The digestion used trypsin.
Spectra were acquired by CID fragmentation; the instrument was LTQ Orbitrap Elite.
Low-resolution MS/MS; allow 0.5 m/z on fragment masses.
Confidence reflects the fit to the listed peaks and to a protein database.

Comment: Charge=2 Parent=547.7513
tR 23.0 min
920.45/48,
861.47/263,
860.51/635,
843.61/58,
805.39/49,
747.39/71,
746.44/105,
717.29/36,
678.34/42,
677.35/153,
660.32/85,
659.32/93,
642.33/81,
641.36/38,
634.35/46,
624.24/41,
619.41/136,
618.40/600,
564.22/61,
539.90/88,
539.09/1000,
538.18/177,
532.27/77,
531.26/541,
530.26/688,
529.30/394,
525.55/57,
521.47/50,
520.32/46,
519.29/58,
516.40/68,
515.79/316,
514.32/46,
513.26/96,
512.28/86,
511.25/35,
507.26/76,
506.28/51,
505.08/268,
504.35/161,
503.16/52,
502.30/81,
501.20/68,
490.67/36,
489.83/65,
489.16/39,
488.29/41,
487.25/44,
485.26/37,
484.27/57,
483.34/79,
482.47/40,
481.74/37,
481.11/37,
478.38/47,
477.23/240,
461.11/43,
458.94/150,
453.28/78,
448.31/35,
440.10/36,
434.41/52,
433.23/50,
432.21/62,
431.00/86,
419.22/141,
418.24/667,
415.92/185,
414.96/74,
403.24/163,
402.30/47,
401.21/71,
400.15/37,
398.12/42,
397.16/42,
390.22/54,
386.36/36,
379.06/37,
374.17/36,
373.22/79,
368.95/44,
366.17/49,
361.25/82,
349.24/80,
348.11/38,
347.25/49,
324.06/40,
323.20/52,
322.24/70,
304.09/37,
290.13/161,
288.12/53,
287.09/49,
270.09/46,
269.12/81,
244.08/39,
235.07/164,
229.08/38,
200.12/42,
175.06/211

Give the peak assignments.
175.06,y1 +R
290.13,y2 +D
361.25,y3 +A
418.24,y4 +G
618.40,y6 +SL
746.44,y7 +Q
860.51,y8 +N
431.00,y8(2+)
504.35,y9(2+) +M[+15.9949]
235.07,b2 +SM[+15.9949]
349.24,b3 +N
477.23,b4 +Q
564.22,b5 +S
677.35,b6 +L
805.39,b8 +GA
920.45,b9 +D
401.21,y4-NH3
659.32,b6-H2O
717.29,b7-NH3
539.09,parent-H2O(2+)
419.22,y4 13C
478.38,b4 13C
619.41,y6 13C
678.34,b6 13C
861.47,y8 13C

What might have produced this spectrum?
- SM[+15.9949]NQSLGADR (99%)

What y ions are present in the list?
y1, y2, y3, y4, y6, y7, y8 and y9.

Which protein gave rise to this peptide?
Porin (BAE27_08655, A0A1E7YM41), residues 149 to 158 (not unique: other genes encoding it, 1).